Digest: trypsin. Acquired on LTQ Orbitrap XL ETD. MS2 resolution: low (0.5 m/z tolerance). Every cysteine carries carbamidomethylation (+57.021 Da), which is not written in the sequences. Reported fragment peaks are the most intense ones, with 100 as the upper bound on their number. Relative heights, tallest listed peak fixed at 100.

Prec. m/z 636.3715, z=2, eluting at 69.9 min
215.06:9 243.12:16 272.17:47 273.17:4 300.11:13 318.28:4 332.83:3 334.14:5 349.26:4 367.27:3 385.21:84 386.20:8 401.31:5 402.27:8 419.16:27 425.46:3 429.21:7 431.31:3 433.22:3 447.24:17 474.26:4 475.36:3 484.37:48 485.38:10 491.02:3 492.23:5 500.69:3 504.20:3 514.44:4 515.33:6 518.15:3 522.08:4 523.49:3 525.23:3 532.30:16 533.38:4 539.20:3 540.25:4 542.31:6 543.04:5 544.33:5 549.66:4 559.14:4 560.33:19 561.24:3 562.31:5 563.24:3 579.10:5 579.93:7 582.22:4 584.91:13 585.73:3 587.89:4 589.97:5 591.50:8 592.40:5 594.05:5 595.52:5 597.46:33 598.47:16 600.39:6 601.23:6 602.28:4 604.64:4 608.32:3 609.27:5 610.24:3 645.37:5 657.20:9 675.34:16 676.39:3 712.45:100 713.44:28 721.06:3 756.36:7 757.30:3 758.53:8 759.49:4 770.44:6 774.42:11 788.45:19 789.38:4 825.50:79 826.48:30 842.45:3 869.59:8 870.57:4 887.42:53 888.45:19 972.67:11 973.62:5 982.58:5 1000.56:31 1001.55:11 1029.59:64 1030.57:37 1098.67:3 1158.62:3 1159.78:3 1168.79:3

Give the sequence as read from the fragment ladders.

Precursor at m/z 636.3715 and 2+, hence neutral mass 1270.728 Da.

y series, read from the C-terminus, beginning at water plus a proton (19.018):
y? 385.21: +366.19 = an open gap
y? 484.37: +99.16 = V
y? 597.46: +113.09 = L/I
y? 712.45: +114.99 = D
y? 825.50: +113.05 = L/I
y? 972.67: +147.17 = F
y? 1029.59: +56.92 = G
y? 1158.62: +129.03 = E
Remaining mass between the last y ion and MH+: 113.12 = L/I

b ladder from the N-terminus, baseline proton = 1.007:
b2 243.12: +242.11 = a gap consistent with E + L/I, or K/Q + N
b3 300.11: +56.99 = G
b4 447.24: +147.13 = F
b5 560.33: +113.09 = L/I
b6 675.34: +115.01 = D
b7 788.45: +113.11 = L/I
b8 887.42: +98.97 = V
b9 1000.56: +113.14 = L/I
Remaining mass between the last b ion and MH+ - H2O: 253.17 = a gap consistent with P + R

Combined: LEGFLDLVL{253.17}. These steps give only the mass of each gap. Read L as L or I.

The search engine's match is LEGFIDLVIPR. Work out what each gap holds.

253.17 = PR (calculated 253.154)
The whole peptide comes to 1270.729 Da, against 1270.728 measured.

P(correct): 0.99
Fragment ions: 215.06 a2; 243.12 b2; 272.17 y2 or a3; 300.11 b3; 367.27 y3-H2O; 385.21 y3; 386.20 y3 M+1; 419.16 a4; 429.21 b4-H2O; 447.24 b4; 484.37 y4; 485.38 y4 M+1; 532.30 a5; 542.31 b5-H2O; 560.33 b5; 561.24 b5 M+1; 597.46 y5; 598.47 y5 M+1; 675.34 b6; 676.39 b6 M+1; 712.45 y6; 713.44 y6 M+1; 770.44 b7-H2O; 788.45 b7; 789.38 b7 M+1; 825.50 y7; 826.48 y7 M+1; 869.59 b8-H2O; 870.57 b8-H2O M+1; 887.42 b8; 888.45 b8 M+1; 972.67 y8; 973.62 y8 M+1; 982.58 b9-H2O; 1000.56 b9; 1001.55 b9 M+1; 1029.59 y9; 1030.57 y9 M+1; 1158.62 y10